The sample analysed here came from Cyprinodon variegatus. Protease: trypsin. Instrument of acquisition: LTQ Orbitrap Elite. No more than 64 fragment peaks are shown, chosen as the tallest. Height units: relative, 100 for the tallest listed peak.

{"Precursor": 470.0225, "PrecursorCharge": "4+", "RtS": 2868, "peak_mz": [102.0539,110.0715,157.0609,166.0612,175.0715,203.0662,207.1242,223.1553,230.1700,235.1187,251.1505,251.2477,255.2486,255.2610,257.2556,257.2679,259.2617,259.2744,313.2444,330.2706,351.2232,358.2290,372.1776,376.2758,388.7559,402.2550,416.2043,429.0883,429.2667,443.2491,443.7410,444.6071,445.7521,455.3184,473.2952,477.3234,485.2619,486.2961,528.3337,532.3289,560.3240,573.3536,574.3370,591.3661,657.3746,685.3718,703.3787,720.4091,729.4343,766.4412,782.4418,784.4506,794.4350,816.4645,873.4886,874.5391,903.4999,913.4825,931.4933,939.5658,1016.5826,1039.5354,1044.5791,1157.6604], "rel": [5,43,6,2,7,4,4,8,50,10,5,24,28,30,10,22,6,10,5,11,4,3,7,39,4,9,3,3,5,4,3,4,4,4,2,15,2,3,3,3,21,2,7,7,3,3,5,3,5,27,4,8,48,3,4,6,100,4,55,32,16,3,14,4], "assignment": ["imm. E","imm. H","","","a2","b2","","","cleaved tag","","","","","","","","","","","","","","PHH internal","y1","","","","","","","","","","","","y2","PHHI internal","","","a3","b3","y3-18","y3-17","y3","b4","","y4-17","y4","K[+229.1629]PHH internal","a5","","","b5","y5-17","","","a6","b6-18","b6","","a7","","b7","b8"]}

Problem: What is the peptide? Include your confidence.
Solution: SDK[+229.1629]PHHILENTK[+229.1629]
ID confidence: confident

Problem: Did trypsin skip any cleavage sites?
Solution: Zero.